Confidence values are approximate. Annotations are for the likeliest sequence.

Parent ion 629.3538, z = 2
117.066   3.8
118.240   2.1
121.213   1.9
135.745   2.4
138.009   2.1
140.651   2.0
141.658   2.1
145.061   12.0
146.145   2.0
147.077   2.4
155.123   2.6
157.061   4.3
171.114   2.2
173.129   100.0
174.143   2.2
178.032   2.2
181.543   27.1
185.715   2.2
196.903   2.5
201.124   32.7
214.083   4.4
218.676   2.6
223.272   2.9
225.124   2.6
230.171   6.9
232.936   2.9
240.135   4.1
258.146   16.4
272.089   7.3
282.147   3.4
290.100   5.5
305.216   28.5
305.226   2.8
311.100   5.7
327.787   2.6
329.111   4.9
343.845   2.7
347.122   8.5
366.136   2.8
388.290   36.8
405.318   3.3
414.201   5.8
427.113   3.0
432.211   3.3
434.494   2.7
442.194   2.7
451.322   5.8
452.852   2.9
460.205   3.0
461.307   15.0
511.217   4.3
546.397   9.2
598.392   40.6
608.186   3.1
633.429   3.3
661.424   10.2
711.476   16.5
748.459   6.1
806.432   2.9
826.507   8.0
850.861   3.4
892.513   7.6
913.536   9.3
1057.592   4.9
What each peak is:
117.066	int GS-CO
145.061	int GS
171.114	int LG
173.129	a2
201.124	b2
240.135	b3-H2O
258.146	b3
272.089	int SSD-H2O
290.100	int SSD
305.216	cleaved tag
347.122	int GSSD
414.201	b5-H2O
432.211	b5
546.397	int LK[+304.2071]
598.392	y2
661.424	int DLK[+304.2071]
711.476	y3
748.459	int SDLK[+304.2071]
826.507	y4
913.536	y5
1057.592	y7
Putative peptide: SLGSSDLK[+304.2071]F
Confidence: high
Mods: a TMTpro tag on K8; Chemical formula: C50[13C]7H93N11[15N]2O18; Error: -0.5 ppm; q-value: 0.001; Protein match: 3-hydroxyisobutyryl-CoA hydrolase, mitochondrial (Hibch, Q8QZS1); Residues: 377-385; Precursor neutral mass: 1256.693 Da; Residues whose order the peaks leave open: S1-L2, K8-F9

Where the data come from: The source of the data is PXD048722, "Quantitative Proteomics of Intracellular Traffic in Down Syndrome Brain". The sample derives from Mus musculus. Conditions of this sample: strain: Ts65Dn x B6C3F1 offspring; material: cerebral cortex synaptic fraction; extract: Triton-insoluble synaptic fraction. The digestion used trypsin. Run on Orbitrap Fusion.